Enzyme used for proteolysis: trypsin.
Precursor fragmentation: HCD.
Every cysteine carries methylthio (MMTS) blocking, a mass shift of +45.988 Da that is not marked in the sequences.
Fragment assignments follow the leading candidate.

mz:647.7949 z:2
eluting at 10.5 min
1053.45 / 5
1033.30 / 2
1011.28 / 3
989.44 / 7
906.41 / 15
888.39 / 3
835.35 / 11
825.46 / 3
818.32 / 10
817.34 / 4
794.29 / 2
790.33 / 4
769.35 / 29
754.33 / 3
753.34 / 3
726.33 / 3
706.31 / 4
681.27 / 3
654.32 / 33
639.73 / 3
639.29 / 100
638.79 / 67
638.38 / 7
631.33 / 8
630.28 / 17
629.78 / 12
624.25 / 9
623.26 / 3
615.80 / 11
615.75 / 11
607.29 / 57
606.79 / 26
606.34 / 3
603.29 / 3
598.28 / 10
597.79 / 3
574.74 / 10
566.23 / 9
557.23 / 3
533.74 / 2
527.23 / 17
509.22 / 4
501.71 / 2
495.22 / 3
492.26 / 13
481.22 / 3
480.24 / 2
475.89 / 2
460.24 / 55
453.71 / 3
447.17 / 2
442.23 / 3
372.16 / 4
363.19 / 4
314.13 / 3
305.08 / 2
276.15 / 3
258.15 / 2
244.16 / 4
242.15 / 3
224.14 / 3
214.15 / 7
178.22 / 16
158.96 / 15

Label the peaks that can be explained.
a_2 = 214.15, b_2-H2O = 224.14, b_2 = 242.15, y_2-H2O = 258.15, y_2 = 276.15, internal PSE = 314.13, y_3 = 363.19, b_3-NH3 = 372.16, y_4-H2O = 442.23, internal HN[Deamidated]GH = 447.17, y_8++ = 453.71, y_4 = 460.24, y_9-CH4SO++ = 495.22, b_9-NH3++ = 501.71, b_4-NH3 = 509.22, y_9++ = 527.23, b_10-NH3++ = 566.23, b_10++ = 574.74, precursor-CH4SO++ = 615.80, b_5-H2O = 623.26, b_5-NH3 = 624.25, precursor-H2O++ = 638.79, precursor-NH3++ = 639.29, y_6 = 654.32, b_6-NH3 = 681.27, y_7 = 769.35, b_7-H2O = 817.34, b_7-NH3 = 818.32, b_7 = 835.35, y_8-H2O = 888.39, y_8 = 906.41, y_9-CH4SO = 989.44

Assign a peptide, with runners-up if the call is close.
QLM[Oxidation]HN[Deamidated]GHPSEK
Conf.: high, 99%

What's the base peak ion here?
The signal at m/z 639.29 corresponds to precursor-NH3++, namely the whole peptide after loss of ammonia.

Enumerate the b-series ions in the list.
b2, b7 and b10.

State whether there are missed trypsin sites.
Zero missed sites.